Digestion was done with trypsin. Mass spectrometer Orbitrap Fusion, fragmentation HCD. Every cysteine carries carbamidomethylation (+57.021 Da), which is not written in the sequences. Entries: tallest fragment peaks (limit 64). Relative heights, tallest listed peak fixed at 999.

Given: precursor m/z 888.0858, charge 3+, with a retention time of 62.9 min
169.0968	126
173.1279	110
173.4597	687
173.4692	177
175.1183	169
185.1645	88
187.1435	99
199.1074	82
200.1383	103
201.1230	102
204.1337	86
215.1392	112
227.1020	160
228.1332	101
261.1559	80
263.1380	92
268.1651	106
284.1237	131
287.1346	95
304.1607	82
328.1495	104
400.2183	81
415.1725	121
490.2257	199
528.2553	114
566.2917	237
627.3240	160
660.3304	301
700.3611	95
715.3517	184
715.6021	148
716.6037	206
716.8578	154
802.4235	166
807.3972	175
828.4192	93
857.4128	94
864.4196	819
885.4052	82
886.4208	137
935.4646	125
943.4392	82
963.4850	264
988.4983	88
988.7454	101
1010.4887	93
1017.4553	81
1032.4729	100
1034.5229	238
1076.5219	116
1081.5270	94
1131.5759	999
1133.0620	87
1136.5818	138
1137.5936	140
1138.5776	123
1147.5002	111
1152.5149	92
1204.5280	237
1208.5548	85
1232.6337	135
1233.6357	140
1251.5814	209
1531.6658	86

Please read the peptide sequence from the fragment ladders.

A neutral mass of 2661.236 Da follows from the precursor at m/z 888.0858 with charge 3+.

We read the y series from the C-terminus, starting from water plus a proton (19.018):
y1 175.1183: +156.1005 = R
y2 304.1607: +129.0424 = E
y? 490.2257: +186.0650 = a gap (could be W, or A + D, or E + G, in either order)
y? 660.3304: +170.1047 = a gap (could be A + V, or G + L/I, in either order)
y? 807.3972: +147.0668 = F
y? 864.4196: +57.0224 = G
y? 963.4850: +99.0654 = V
y? 1034.5229: +71.0379 = A
y? 1131.5759: +97.0530 = P
y? 1232.6337: +101.0578 = T
MH+ minus the last y ion: 1429.61 = an open gap

b ions, from the N-terminus, starting at a proton (1.007):
b? 415.1725: +414.1652 = an open gap
b? 528.2553: +113.0828 = L/I
b? 627.3240: +99.0687 = V
b? 885.4052: +258.0812 = perhaps E + E
b? 1032.4729: +147.0677 = F
b? 1147.5002: +115.0273 = D
b? 1204.5280: +57.0278 = G
b? 1531.6658: +327.1378 = an open gap

Joining the ladders at b 1204.5280 and y 1232.6337: 226.09 = a gap (could be E + P, in either order)

Partial sequence: {414.1652}LV{258.0812}FDG{226.09}TPAVGF{170.1047}{186.0650}ER. Leu and Ile weigh the same, so both are written L.

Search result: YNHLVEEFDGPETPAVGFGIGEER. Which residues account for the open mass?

The gap of 414.1652 is YNH, calculated 414.165.
The gap of 258.0812 is EE, calculated 258.085.
The gap of 226.09 is PE, calculated 226.095.
The gap of 170.1047 is GI, calculated 170.106.
The gap of 186.0650 is GE, calculated 186.064.
The peptide's calculated mass is 2661.235 Da.

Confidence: very high
Ions assigned:
  169.0968 PA internal
  175.1183 y1
  199.1074 TP internal
  227.1020 PE internal
  228.1332 AVG internal
  268.1651 PAV internal
  284.1237 GPE internal
  287.1346 y2-NH3
  304.1607 y2
  328.1495 PET internal
  415.1725 b3
  490.2257 y4
  528.2553 b4
  566.2917 y11^2
  627.3240 b5
  660.3304 y6
  807.3972 y7
  857.4128 a7
  864.4196 y8
  885.4052 b7
  963.4850 y9
  1032.4729 b8
  1034.5229 y10
  1131.5759 y11
  1147.5002 b9
  1204.5280 b10
  1232.6337 y12
  1233.6357 y12+i
  1531.6658 b13